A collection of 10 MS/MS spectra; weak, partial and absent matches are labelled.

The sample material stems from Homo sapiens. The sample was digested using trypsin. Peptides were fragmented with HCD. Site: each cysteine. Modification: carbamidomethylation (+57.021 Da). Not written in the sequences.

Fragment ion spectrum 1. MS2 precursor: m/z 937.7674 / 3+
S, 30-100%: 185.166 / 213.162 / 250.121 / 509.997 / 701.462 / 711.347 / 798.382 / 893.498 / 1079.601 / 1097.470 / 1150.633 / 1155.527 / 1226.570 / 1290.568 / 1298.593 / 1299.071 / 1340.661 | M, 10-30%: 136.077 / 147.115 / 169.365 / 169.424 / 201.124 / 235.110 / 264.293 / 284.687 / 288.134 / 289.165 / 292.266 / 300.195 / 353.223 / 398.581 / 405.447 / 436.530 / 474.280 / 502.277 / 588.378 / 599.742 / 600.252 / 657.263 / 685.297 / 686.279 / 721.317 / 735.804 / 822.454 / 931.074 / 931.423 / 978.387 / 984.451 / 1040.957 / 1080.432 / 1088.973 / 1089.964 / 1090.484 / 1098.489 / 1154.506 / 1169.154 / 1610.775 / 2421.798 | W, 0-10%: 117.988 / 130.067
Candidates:
1. [+42.0106]-VLSAMINSNDDNGVLAGNWSGTYTGGR (prob. 90%)
Chemical formula: C118H183N35O43S
Share of listed intensity explained: 17%
Residues whose order the peaks leave open: V1-L15, G17-W19, G21-T24, G25-R27
Identified fragments:
ion	m/z
imm. Y	136.077
y3+	289.165
y7+	711.347
y8+	798.382
y11+	1155.527
y12+	1226.570

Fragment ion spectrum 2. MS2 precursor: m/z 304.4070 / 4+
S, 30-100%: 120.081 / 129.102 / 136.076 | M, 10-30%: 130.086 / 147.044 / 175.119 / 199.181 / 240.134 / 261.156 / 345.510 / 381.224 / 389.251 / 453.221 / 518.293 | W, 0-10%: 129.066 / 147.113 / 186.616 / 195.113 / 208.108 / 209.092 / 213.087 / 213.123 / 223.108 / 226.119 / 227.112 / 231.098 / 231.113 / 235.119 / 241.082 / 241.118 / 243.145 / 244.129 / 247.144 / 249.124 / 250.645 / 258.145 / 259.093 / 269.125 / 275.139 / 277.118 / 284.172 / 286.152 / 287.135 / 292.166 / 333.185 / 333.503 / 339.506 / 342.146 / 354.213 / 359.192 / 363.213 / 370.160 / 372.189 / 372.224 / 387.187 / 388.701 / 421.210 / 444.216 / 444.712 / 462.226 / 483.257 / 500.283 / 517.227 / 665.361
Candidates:
1. YKEEFEKNK (prob. 99%)
Chemical formula: C55H83N13O18
Share of listed intensity explained: 66%
Residues whose order the peaks leave open: Y1-K2
Identified fragments:
ion	m/z
imm. F	120.081
y1-H2O+	129.102
y1-NH3+	130.086
imm. Y	136.076
y1+	147.113
y3-NH3++	186.616
EE-CO internal	231.098
KE-H2O internal	240.134
EE-H2O internal	241.082
y2-H2O+	243.145
y2-NH3+	244.129
EF-CO internal	249.124
y4-H2O++	250.645
KE internal	258.145
EE internal	259.093
y2+	261.156
b2-NH3+	275.139
EF internal	277.118
b2+	292.166
y5++	333.185
EKN internal	372.189
y3-NH3+	372.224
KEE internal	387.187
y6-H2O++	388.701
y3+	389.251
b3+	421.210
y7-H2O++	453.221
y7++	462.226
y4-H2O+	500.283
y4+	518.293
y5+	665.361

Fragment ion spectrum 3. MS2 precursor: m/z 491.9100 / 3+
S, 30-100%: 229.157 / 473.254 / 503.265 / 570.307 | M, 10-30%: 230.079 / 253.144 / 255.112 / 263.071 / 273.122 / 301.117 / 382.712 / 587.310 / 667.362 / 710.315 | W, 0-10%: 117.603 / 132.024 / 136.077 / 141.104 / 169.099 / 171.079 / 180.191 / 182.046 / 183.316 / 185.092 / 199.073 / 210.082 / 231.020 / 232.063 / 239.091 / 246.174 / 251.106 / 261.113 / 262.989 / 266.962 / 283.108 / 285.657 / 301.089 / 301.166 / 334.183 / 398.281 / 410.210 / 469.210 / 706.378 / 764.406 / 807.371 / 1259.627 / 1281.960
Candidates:
1. GDGAPAPSGPPPPGSGR (prob. 90%)
Chemical formula: C62H96N20O22
Share of listed intensity explained: 56%
Residues whose order the peaks leave open: G1-G3, P5-A6, P7-G9, P13-R17
Identified fragments:
ion	m/z
AP-CO internal	141.104
AP internal	169.099
PS internal	185.092
b3+	230.079
a4+	273.122
b4-H2O+	283.108
y6++	285.657
b4+	301.117
y3-H2O+	301.166
y7++	334.183
y8++	382.712
PAPSG internal	410.210
b6+	469.210
y5+	473.254
y11++	503.265
y6+	570.307
y13++	587.310
y7+	667.362
b9+	710.315
y8+	764.406
b10+	807.371

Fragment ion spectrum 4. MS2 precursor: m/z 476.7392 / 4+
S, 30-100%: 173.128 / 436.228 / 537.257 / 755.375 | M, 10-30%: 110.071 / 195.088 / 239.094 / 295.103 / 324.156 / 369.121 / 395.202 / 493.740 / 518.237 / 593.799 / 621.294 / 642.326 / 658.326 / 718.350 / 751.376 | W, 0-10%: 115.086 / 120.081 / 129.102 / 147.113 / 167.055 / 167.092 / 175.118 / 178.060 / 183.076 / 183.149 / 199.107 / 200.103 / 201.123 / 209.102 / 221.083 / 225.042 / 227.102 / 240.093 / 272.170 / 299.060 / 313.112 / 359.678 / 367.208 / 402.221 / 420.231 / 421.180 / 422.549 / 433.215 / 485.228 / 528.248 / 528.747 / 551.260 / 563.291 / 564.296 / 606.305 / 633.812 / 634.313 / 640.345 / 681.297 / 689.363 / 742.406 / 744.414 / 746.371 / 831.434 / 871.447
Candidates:
1. SLGHPEPLSN[+0.9840]GRPQGNSR (prob. 99%)
Chemical formula: C78H126N28O28
Share of listed intensity explained: 69%
Residues whose order the peaks leave open: G3-H4, P5-E6, G11-R12, P13-Q14, G15-S17
Identified fragments:
ion	m/z
imm. H	110.071
GH-CO internal	167.092
a2+	173.128
y1+	175.118
GH internal	195.088
PE-CO internal	199.107
b2+	201.123
PE internal	227.102
PEP internal	324.156
b7++	359.678
a4+	367.208
b4+	395.202
GHPE internal	421.180
y4+	433.215
y8++	436.228
y9-NH3++	485.228
y9++	493.740
y10-H2O++	528.248
y10-NH3++	528.747
y10++	537.257
y11++	593.799
y17+++	606.305
b6+	621.294
y12-NH3++	633.812
y12-NH3++ isotope	634.313
y12++	642.326
y6+	658.326
b7+	718.350
y14-H2O++	746.371
y14++	755.375
b8+	831.434
y8+	871.447

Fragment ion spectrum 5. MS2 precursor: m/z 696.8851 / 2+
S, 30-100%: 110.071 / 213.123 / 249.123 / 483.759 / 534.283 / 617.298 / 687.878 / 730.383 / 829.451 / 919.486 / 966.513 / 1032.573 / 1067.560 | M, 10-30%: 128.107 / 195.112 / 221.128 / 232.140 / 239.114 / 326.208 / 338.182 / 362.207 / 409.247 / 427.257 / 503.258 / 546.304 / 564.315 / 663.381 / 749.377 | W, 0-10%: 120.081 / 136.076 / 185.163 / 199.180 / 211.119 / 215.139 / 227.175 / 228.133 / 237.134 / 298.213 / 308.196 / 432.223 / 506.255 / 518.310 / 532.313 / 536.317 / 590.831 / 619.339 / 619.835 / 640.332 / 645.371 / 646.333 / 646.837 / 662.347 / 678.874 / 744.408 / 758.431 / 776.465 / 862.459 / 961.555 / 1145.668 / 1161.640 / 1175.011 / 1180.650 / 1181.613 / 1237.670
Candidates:
1. [+42.0106]-LGITHVLNAAEGR (prob. 99%)
Chemical formula: C60H101N19O19
Share of listed intensity explained: 77%
Residues whose order the peaks leave open: G12-R13
Identified fragments:
ion	m/z
imm. H	110.071
a1+	128.107
b2-H2O+	195.112
TH-CO internal	211.119
b2+	213.123
IT internal	215.139
LN internal	228.133
y2+	232.140
HV internal	237.134
TH internal	239.114
a3+	298.213
b3-H2O+	308.196
b3+	326.208
THV internal	338.182
b4-H2O+	409.247
b4+	427.257
y4+	432.223
y9++	483.759
y5+	503.258
y10++	534.283
a5+	536.317
b5-H2O+	546.304
b5+	564.315
y11++	590.831
y6+	617.298
y12++	619.339
b6-H2O+	645.371
b6+	663.381
p-H2O++	687.878
y7+	730.383
b7+	776.465
y8+	829.451
b9+	961.555
y9+	966.513
b10+	1032.573
y10+	1067.560
b11+	1161.640
y11+	1180.650
y12+	1237.670

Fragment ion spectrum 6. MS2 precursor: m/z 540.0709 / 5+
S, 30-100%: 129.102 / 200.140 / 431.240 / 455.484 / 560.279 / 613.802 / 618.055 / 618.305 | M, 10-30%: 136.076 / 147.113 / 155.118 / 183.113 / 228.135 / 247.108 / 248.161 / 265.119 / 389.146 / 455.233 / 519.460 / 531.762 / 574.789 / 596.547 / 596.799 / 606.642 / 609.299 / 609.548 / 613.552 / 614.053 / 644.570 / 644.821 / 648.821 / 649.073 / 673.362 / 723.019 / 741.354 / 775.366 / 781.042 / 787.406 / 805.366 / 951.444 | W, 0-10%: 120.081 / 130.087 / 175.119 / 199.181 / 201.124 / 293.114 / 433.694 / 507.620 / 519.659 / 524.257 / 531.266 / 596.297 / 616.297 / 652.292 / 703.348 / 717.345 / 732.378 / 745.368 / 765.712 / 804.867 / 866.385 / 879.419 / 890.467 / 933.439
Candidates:
1. NISSKYADERDRAEAEAREKETK (prob. 90%)
Chemical formula: C110H182N36O43
Share of listed intensity explained: 26%
Residues whose order the peaks leave open: N1-I2, Y6-D8, E9-E16, A17-E21
Identified fragments:
ion	m/z
y1-H2O+	129.102
y1-NH3+	130.087
imm. Y	136.076
y1+	147.113
a2+	200.140
b2+	228.135
y2+	248.161
y7++	431.240
y15+++	606.642
y18+++	723.019
y19+++	765.712
b8+	879.419

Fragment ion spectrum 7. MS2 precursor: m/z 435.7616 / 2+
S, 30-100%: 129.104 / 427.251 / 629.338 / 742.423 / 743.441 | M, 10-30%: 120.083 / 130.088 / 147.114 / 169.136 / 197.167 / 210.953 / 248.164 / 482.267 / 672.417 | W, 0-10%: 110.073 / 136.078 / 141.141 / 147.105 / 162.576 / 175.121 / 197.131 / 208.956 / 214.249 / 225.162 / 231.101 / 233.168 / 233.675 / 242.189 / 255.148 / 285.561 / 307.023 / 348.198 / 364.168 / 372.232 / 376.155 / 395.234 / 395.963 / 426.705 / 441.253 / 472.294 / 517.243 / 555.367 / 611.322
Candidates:
1. KLFSFTK (prob. 99%)
Chemical formula: C43H67N9O10
Share of listed intensity explained: 65%
Residues whose order the peaks leave open: none
Identified fragments:
ion	m/z
imm. F	120.083
y1-H2O+	129.104
y1-NH3+	130.088
y1+	147.114
b2-NH3+	225.162
b2+	242.189
y2+	248.164
LFS internal	348.198
b3-NH3+	372.232
y3+	395.234
p-NH3++	427.251
y4+	482.267
y5-H2O+	611.322
y5+	629.338
y6+	742.423

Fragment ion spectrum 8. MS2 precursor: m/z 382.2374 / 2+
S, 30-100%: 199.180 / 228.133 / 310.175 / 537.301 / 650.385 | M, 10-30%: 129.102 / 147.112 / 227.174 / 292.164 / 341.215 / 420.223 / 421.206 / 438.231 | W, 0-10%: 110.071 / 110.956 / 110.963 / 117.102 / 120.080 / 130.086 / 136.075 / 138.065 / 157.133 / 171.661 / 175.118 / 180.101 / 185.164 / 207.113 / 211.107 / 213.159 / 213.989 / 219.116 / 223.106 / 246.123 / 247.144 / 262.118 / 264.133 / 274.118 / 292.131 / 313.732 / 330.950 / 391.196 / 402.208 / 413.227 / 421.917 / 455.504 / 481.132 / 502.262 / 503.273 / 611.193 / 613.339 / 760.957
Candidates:
1. LLVQYK (prob. 60%)
2. ILVQYK (prob. 35%)
The I/L forms fit the peaks equally well.
Identified fragments, taking the likeliest candidate:
ion	m/z
y1-H2O+	129.102
y1-NH3+	130.086
imm. Y	136.075
y1+	147.112
LV-CO internal	185.164
a2+	199.180
LV internal	213.159
b2+	227.174
VQ internal	228.133
y2-H2O+	292.164
y2+	310.175
LVQ internal	341.215
VQY internal	391.196
y3-H2O+	420.223
y3-NH3+	421.206
y3+	438.231
y4+	537.301
y5+	650.385

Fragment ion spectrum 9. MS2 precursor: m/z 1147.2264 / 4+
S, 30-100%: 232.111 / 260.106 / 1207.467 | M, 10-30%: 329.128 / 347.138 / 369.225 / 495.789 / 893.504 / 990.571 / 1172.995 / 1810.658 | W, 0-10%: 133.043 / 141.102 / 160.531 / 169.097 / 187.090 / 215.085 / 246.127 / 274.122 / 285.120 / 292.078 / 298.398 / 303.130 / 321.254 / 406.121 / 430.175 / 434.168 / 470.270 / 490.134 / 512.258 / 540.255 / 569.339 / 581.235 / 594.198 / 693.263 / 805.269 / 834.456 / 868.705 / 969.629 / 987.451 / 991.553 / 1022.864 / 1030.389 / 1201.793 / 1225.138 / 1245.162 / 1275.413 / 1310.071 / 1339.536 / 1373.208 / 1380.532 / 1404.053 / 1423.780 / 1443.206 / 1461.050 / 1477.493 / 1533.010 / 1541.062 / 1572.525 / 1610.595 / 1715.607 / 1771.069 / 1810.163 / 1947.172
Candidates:
1. CVSTNMCIPASFHCDEESDCPDRSDEFGCMPPQVVTPPR selected as M+1 (prob. 60%)
Identified fragments:
ion	m/z
a1+	133.043
PA-CO internal	141.102
PA internal	169.097
a2+	232.111
CI-CO internal	246.127
b2+	260.106
CI internal	274.122
STN-H2O internal	285.120
MC internal	292.078
STN internal	303.130
b3-H2O+	329.128
b3+	347.138
y3+	369.225
NMC internal	406.121
b4-H2O+	430.175
STNM internal	434.168
y4+	470.270
y9++	495.789
PASFH internal	540.255
y5+	569.339
b6+	693.263
y9+	990.571

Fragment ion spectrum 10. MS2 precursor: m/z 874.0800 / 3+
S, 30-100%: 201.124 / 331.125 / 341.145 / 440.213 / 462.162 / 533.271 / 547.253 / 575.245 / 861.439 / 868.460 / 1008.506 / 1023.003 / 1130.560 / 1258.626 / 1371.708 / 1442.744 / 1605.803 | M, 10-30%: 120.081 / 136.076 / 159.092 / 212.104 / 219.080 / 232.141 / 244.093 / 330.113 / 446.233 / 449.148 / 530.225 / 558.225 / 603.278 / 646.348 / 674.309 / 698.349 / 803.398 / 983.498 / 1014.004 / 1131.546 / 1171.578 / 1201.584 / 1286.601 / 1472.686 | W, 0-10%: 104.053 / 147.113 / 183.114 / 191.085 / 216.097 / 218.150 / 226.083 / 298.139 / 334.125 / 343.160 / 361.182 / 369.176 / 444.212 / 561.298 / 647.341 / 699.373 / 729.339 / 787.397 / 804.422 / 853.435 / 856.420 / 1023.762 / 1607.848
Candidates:
1. MSENIPNEVYALGAFDGLHTVEGR selected as M+1 (prob. 65%)
2. MSENIPN[+0.9840]EVYALGAFDGLHTVEGR (prob. 20%)
The 1 Da shift has two readings: isotope or deamidation.
Identified fragments, taking the likeliest candidate:
ion	m/z
imm. M	104.053
imm. F	120.081
imm. Y	136.076
TV-H2O internal	183.114
a2+	191.085
TV internal	201.124
PN internal	212.104
EN-CO internal	216.097
b2+	219.080
EN-H2O internal	226.083
y2+	232.141
EN internal	244.093
b3-H2O+	330.113
SEN internal	331.125
PNE internal	341.145
NEV internal	343.160
y3+	361.182
PNEV internal	440.213
b4+	462.162
a5+	547.253
b5-NH3+	558.225
y5+	561.298
b5+	575.245
PNEVY internal	603.278
PNEVYA internal	674.309
y6+	698.349
y15++	803.398
y8+	868.460
y9+	983.498
y19-H2O++	1014.004
y19++	1023.003
y10+	1130.560
y11+	1201.584
y12+	1258.626
y13+	1371.708
y14+	1442.744
b14-NH3+	1472.686
y15+	1605.803
Further peaks fit a co-eluting peptide: EVSADQVATVM[+15.9949]WDYFSQLSNNAK, charge 3, m/z 873.74; its peaks: y1+ 147.113, y2+ 218.150, y4+ 446.233, y6+ 646.348, b7+ 729.339, y8+ 861.439, y9+ 1008.506, y10+ 1171.578, y11+ 1286.601